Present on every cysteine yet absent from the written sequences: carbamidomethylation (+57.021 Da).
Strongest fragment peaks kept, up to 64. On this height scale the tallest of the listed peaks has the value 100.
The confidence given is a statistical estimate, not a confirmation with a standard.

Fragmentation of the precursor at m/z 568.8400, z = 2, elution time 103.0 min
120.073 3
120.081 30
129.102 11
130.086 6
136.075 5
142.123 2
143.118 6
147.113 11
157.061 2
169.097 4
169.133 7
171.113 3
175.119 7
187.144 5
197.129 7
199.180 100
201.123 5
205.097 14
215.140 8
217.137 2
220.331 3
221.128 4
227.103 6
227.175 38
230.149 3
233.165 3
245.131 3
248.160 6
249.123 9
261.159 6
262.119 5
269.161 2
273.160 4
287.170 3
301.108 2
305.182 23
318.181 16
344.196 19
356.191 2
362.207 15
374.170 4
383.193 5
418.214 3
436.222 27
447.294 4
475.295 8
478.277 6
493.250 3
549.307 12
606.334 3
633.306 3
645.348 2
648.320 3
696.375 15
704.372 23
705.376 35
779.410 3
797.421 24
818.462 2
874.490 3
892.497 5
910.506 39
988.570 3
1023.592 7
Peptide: IIITFLMGTK
Confidence in the match: very high, 99%
Monoisotopic mass: 1135.6675 Da | Mass error: -1.8 ppm | Explained intensity: 69% | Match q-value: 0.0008 | Precursor neutral mass: 1135.665 Da | Residues whose order the peaks leave open: none
Matched peaks:
y1: 147.11
y2: 248.16
y3: 305.18
y4: 436.22
y5: 549.31
y6: 696.38
y7: 797.42
y8: 910.51
y9: 1023.59
b2: 227.18
y1-H2O: 129.10
y1-NH3: 130.09
y2-H2O: 230.15
y3-H2O: 287.17
y4-H2O: 418.21
y7-H2O: 779.41
y8-H2O: 892.50
a2: 199.18
int(IT-CO): 187.14
int(IT-H2O): 197.13
int(IT): 215.14
int(LM-CO): 217.14
int(TF-CO): 221.13
int(FL-CO): 233.17
int(LM): 245.13
int(TF): 249.12
int(FL): 261.16
int(ITF-H2O): 344.20
int(ITF): 362.21
int(TFLM): 493.25
Imm-F: 120.08

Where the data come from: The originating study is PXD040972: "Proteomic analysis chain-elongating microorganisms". Conditions of this sample: organism: Clostridium kluyveri-dominated enrichment culture; material: cell pellet; medium: mineral medium. Digestion protease: trypsin. Fragmentation by HCD; spectra measured on Q Exactive.